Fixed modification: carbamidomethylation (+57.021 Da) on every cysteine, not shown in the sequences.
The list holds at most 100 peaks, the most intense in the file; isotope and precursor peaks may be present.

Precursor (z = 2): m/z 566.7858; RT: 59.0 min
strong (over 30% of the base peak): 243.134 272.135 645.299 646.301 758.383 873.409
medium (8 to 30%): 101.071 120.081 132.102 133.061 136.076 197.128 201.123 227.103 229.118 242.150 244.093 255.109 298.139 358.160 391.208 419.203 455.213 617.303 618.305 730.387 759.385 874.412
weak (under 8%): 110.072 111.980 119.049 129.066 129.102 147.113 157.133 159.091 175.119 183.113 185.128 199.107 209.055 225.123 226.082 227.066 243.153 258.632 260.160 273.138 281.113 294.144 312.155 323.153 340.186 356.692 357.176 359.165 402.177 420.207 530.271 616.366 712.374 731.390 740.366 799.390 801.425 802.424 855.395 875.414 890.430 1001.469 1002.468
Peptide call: DRFPELDQL 0.99
Modified residues: none
Chemical formula: C50H77N13O17
Calculated monoisotopic mass: 1131.5560 Da
Error: +0.9 ppm
Matched intensity: 78%
Cleavages seen: 7 of 8
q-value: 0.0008
Taxon: Synechococcus elongatus
Residues whose order the peaks leave open: D1-R2
Fragment ions:
101.071: imm(Q)
120.081: imm(F)
132.102: y1
199.107: internal-PE-CO
201.123: internal-LD-CO
227.103: internal-PE
229.118: internal-LD
242.150: y2-H2O
243.134: y2-NH3
243.153: y2-H2O M+1
244.093: internal-DQ
255.109: b2-NH3
258.632: b4^2
260.160: y2
272.135: b2
273.138: b2 M+1
323.153: b5^2
340.186: internal-PEL
357.176: y3-H2O
358.160: y3-NH3
359.165: y3-NH3 M+1
391.208: a3
402.177: b3-NH3
419.203: b3
420.207: b3 M+1
455.213: internal-PELD
530.271: internal-RFPE
617.303: a5
618.305: a5 M+1
645.299: b5
646.301: b5 M+1
730.387: a6
731.390: a6 M+1
740.366: b6-H2O
758.383: b6
759.385: b6 M+1
855.395: b7-H2O
873.409: b7
874.412: b7 M+1
875.414: b7 M+2
1001.469: b8
1002.468: b8 M+1

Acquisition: Sample species: Synechococcus elongatus PCC 7942 = FACHB-805. Sample details: strain: PCC 7942; material: isolated thylakoid membranes; genotype: wild type; medium: BG11; treatment: growth light (40 µmol photons m-2 s-1); time: 14 days. Proteins were proteolysed with trypsin. The mass spectrometer used for acquisition was Q Exactive.